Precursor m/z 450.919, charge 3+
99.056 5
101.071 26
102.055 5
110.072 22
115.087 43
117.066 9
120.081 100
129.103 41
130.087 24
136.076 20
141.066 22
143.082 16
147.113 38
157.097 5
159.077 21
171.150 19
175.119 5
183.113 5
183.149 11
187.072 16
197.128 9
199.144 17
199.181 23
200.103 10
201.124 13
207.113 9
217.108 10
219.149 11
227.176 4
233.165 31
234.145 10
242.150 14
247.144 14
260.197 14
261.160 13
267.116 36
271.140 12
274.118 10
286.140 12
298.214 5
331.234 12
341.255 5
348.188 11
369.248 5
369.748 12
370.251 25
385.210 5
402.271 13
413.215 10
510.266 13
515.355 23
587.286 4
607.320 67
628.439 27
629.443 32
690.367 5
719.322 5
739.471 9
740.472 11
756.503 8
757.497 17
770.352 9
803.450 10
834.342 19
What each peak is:
102.055  E immonium
110.072  H immonium
120.081  F immonium
129.103  y1-H2O
130.087  y1-NH3
147.113  y1
159.077  a2
187.072  b2
207.113  y3 2+
286.140  b3
298.214  internal-VVV
385.210  b4
413.215  y3
510.266  y4
607.320  y5
Proposed sequence: GEVVVFIPPHEK, probability 99%
Theoretical neutral mass: 1349.7343 Da
Intensity explained: 35%
From protein: Signal peptidase I (lepB, O25300)
Precursor neutral mass: 1349.735 Da
Probably co-isolated: AAQILAALK [z=2] - b2 143.082, y2 260.197, b3 271.140, y3 331.234, y4 402.271, y5 515.355, y6 628.439, y7 756.503

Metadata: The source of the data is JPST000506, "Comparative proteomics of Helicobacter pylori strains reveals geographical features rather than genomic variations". Bacterial cell lysates digested with trypsin, with phosphopeptide analysis; LC-MS/MS on Q Exactive and TripleTOF 5600 instruments. Recorded for this sample: organism: Helicobacter pylori. Enzyme used for proteolysis: trypsin.